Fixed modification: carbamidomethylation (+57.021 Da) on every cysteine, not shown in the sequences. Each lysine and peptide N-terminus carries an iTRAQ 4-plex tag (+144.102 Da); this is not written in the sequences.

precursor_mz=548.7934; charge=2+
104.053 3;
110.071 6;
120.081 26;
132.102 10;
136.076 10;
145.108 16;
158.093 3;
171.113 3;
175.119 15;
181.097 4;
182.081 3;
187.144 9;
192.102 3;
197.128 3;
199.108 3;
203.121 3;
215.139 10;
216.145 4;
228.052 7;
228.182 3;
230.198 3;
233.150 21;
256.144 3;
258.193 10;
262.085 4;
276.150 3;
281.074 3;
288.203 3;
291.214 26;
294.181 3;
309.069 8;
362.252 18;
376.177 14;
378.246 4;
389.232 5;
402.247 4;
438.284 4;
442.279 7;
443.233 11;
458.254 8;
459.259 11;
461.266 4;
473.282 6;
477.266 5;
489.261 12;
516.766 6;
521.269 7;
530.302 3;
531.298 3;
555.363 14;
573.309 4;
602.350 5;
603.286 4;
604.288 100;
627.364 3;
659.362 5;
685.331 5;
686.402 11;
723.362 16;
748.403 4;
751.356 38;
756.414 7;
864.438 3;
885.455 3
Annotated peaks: 132.10 (y1 +I), 233.15 (y2 +T), 216.15 (b1 +A), 376.18 (b2 +C), 489.26 (b3 +L), 604.29 (b4 +D), 751.36 (b5 +F), 864.44 (b6 +L), 215.14 (y2-H2O), 461.27 (a3), 723.36 (a5), 120.08 (imm F), 145.11 (whole tag)
Interpretation: ACLDFLTI (prob. 99%)
PTMs: only the fixed ones
Elemental formula: C47[13C]3H81N10[15N]O14S
Explained intensity: 47%
Observed mass: 1095.572 Da
Residues the ladder does not order: none

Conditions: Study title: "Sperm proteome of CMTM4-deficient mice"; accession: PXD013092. Sample from Mus musculus. Digestion protease: trypsin. MS/MS acquired on Q Exactive.